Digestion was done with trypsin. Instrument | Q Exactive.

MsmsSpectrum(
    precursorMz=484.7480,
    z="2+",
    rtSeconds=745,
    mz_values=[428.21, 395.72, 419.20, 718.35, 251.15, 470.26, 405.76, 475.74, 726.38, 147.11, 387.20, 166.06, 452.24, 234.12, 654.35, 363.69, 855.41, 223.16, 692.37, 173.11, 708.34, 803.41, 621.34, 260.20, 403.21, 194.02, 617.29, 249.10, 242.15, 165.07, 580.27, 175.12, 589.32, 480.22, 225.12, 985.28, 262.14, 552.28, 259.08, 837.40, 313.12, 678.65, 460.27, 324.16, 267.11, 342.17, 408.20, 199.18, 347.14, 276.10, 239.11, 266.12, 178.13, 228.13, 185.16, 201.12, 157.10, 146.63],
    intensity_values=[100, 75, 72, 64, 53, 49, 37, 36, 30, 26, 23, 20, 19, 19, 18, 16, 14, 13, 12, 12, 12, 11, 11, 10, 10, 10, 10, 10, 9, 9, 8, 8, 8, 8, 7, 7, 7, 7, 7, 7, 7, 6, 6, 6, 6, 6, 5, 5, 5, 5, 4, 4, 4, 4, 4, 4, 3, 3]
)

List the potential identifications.
IHTM[+15.9949]PPEK
Confidence: 98%

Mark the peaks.
y1 at 147.11; a2 at 223.16; HT internal at 239.11; b2 at 251.15; PPE internal at 324.16; y7-H2O 2+ at 419.20; y7 2+ at 428.21; y4 at 470.26; p-H2O 2+ at 475.74; y5 at 617.29; y6-CH4SO at 654.35; y6 at 718.35; y7-H2O at 837.40; y7 at 855.41

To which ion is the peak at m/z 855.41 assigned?
The signal at m/z 855.41 corresponds to y7, namely the last 7 residues (HTMPPEK), charge 1+.

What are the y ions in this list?
y1, y4, y5, y6 and y7.

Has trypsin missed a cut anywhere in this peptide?
No, none.